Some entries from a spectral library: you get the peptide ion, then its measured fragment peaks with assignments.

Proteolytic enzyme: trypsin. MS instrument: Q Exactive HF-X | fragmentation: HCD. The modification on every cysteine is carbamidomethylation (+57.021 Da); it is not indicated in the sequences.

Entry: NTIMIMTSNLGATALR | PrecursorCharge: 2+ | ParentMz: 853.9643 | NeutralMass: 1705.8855
m/z;height;Annotation
110.073;56;
120.083;14;
129.104;35;
130.088;21;
133.088;71;
136.078;24;
141.104;21;
147.115;64;
169.100;70;
175.121;19;y(1)+
177.115;16;
198.090;22;b(2)-H2O+
216.101;44;b(2)+
227.106;15;
245.135;16;
246.185;100;
253.096;23;
257.143;16;
285.137;30;
301.119;16;
301.192;16;a(3)+
311.176;39;b(3)-H2O+
316.170;34;
329.186;76;b(3)+
342.135;35;
361.213;26;
384.172;21;
400.167;18;
425.236;37;
453.234;40;
460.228;40;b(4)+
460.295;15;y(4)+
464.183;19;
505.199;17;
546.296;37;
568.259;56;
588.355;29;y(6)+
639.296;23;
696.316;79;
709.364;36;
731.309;32;
768.341;26;
769.852;48;
805.372;20;
815.487;14;y(8)+
821.418;25;
838.406;14;
844.895;29;
902.518;34;y(9)+
939.452;34;
998.433;32;
1003.568;52;y(10)+
1024.552;13;
1068.500;30;
1087.551;18;
1088.550;21;
1134.608;90;y(11)+
1139.537;52;
1161.505;19;
1247.696;45;y(12)+
1254.565;74;
1378.738;48;y(13)+
1391.625;31;
1461.607;35;
END
Assignment confidence: 0.99

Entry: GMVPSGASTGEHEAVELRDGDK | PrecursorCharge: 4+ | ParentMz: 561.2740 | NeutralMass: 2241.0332
m/z;height;Annotation
110.073;23;imm. H
113.073;52;
129.104;28;y(1)-H2O+
130.088;11;y(1)-NH3+
132.079;11;
136.078;45;
147.115;19;y(1)+
157.099;43;
161.076;64;a(2)+
175.122;20;
185.095;40;
189.072;100;b(2)+
203.105;17;
216.100;10;int. SGA
224.105;12;int. PSG-H2O
231.101;14;
242.117;14;int. PSG
275.085;11;
288.144;19;b(3)+
288.206;27;
313.155;16;int. PSGA
319.166;13;y(3)+
328.118;65;
352.197;12;y(6)++
371.160;48;
399.156;50;
412.686;13;
417.251;10;
427.236;10;
477.209;17;
489.490;56;y(19)++++
489.740;51;y(19)++++ M+1
513.925;31;
520.268;11;
528.248;11;
554.295;29;
570.791;12;
587.358;20;
604.246;49;
605.240;12;
614.310;25;
619.965;21;y(18)+++
646.418;10;
652.317;63;y(19)+++
678.341;31;
703.311;42;
716.404;18;
721.857;45;
726.849;36;
770.385;26;
778.382;15;y(14)++
813.390;13;y(15)-NH3++
821.897;28;y(15)++
832.419;10;y(7)+
853.465;15;
856.379;17;
857.413;13;y(16)++
863.498;19;
865.396;11;
885.926;43;y(17)++
893.483;21;
929.447;62;y(18)++
1002.532;16;y(9)+
1039.532;11;
END
Assignment confidence: 0.99